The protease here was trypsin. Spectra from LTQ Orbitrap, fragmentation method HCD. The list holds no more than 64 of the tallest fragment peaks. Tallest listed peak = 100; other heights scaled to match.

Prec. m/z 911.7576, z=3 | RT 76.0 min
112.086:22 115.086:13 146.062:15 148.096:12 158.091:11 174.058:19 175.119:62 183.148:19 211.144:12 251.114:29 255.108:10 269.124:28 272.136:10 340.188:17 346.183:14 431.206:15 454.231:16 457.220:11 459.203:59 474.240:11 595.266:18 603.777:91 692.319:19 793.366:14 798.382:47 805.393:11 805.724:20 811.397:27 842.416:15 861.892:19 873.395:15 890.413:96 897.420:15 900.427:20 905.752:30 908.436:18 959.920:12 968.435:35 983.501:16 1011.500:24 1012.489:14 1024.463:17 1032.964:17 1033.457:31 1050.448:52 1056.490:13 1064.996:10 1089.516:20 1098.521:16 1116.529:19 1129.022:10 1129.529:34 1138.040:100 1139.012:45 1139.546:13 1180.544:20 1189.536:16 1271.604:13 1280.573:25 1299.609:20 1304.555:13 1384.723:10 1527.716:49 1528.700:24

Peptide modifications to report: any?
Yes. Modification entry: acetylation on the N-terminus and carbamidomethylation on C15.

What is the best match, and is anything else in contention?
{"(ac)-MERPLENVSSNLDRC(cam)PTSMQGNR": "99%"}

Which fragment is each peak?
112.086 -> imm(R-NH3), 146.062 -> a1, 158.091 -> y1-NH3, 174.058 -> b1, 175.119 -> y1, 183.148 -> int. PL-CO, 211.144 -> int. PL, 272.136 -> y2-NH3, 340.188 -> int. PLE, 346.183 -> y3, 431.206 -> a3, 454.231 -> int. PLEN, 457.220 -> y4-NH3, 459.203 -> b3, 474.240 -> y4, 595.266 -> y10-NH3++, 603.777 -> y10++, 692.319 -> y6, 793.366 -> y7, 798.382 -> b6, 842.416 -> b14++, 861.892 -> y15++, 873.395 -> y8-NH3, 890.413 -> y8, 905.752 -> p-H2O+++, 959.920 -> y17-NH3++, 968.435 -> y17++, 983.501 -> a8, 1011.500 -> b8, 1012.489 -> b17-H2O++, 1024.463 -> y18-NH3++, 1032.964 -> y18++, 1033.457 -> y18++ M+1, 1050.448 -> y9, 1056.490 -> b18-NH3++, 1064.996 -> b18++, 1089.516 -> y19++, 1098.521 -> b9, 1129.022 -> y20-H2O++, 1129.529 -> y20-NH3++, 1138.040 -> y20++, 1189.536 -> y10-NH3, 1271.604 -> y22-H2O++, 1299.609 -> b11, 1304.555 -> y11-NH3, 1527.716 -> b13

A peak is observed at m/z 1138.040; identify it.
The ion y20++ gives the peak at m/z 1138.040; it corresponds to the last 20 residues (PLENVSSNLDRCPTSMQGNR), charge 2+.

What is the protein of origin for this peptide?
Nucleolar protein 8 (Nol8, E9QKD1), residues 1 to 23.

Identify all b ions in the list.
b1, b3, b6, b8, b9, b11, b13, b14 and b18.

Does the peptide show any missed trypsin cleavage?
Yes, 1: after R14.